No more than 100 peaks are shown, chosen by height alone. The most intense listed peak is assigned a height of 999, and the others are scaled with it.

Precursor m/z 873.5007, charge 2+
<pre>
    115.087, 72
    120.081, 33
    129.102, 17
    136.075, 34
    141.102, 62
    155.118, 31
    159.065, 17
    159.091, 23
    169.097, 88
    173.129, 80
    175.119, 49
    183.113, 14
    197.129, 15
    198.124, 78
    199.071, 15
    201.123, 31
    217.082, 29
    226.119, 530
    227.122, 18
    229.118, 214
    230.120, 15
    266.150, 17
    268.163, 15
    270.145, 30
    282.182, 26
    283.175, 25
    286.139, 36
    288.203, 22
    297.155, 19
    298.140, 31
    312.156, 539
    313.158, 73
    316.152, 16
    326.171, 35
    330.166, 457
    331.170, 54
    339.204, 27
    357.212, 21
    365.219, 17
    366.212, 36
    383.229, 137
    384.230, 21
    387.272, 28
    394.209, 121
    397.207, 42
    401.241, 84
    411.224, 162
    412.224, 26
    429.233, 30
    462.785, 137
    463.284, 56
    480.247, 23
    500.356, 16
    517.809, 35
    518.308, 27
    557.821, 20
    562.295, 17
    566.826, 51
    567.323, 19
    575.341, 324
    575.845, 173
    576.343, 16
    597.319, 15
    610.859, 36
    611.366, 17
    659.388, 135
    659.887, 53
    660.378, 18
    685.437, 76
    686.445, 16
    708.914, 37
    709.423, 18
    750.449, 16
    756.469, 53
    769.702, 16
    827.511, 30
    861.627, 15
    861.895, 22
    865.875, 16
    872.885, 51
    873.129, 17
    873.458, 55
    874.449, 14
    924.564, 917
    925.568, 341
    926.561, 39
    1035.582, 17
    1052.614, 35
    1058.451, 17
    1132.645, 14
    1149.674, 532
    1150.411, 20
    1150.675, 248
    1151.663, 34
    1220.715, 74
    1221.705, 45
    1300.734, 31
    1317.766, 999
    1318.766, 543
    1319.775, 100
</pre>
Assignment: LDTVPAPQPAAGQLVLR (confidence 99%)
Modifications: none | Molecular formula: C78H132N22O23 | Theoretical neutral mass: 1744.9836 Da | Error: +1.9 ppm | Intensity explained: 86% | Cleavages seen: 14 of 16 | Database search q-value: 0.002
Matched peaks: {"175.119": "y1", "288.203": "y2", "387.272": "y3", "500.356": "y4", "685.437": "y6", "756.469": "y7", "827.511": "y8", "924.564": "y9", "462.785": "y9^2+", "1052.614": "y10", "1149.674": "y11", "575.341": "y11^2+", "1220.715": "y12", "610.859": "y12^2+", "1317.766": "y13", "659.388": "y13^2+", "708.914": "y14^2+", "229.118": "b2", "330.166": "b3", "429.233": "b4", "597.319": "b6", "1132.645": "y11-17", "566.826": "y11-17^2+", "1300.734": "y13-17", "312.156": "b3-18", "411.224": "b4-18", "201.123": "a2", "401.241": "a4", "141.102": "int(PA-28)", "169.097": "int(PA)", "197.129": "int(VP)", "198.124": "int(PQ-28)", "199.071": "int(DT-18)", "217.082": "int(DT)", "226.119": "int(PQ)", "266.150": "int(PAP)", "268.163": "int(VPA)", "297.155": "int(APQ)", "298.140": "int(DTV-18)", "316.152": "int(DTV)", "365.219": "int(VPAP)", "394.209": "int(PAPQ)", "562.295": "int(PAPQPA)", "227.122": "int(PQ) M+1", "230.120": "b2 M+1", "313.158": "b3-18 M+1", "331.170": "b3 M+1", "412.224": "b4-18 M+1", "463.284": "y9^2+ M+1", "567.323": "y11-17^2+ M+1", "575.845": "y11^2+ M+1", "576.343": "y11^2+ M+2", "611.366": "y12^2+ M+1", "659.887": "y13^2+ M+1", "686.445": "y6 M+1", "925.568": "y9 M+1", "1150.675": "y11 M+1", "1318.766": "y13 M+1", "1319.775": "y13 M+2"}

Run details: Proteins were proteolysed with trypsin. The peptide ions were fragmented by HCD; the mass spectrometer was Q Exactive.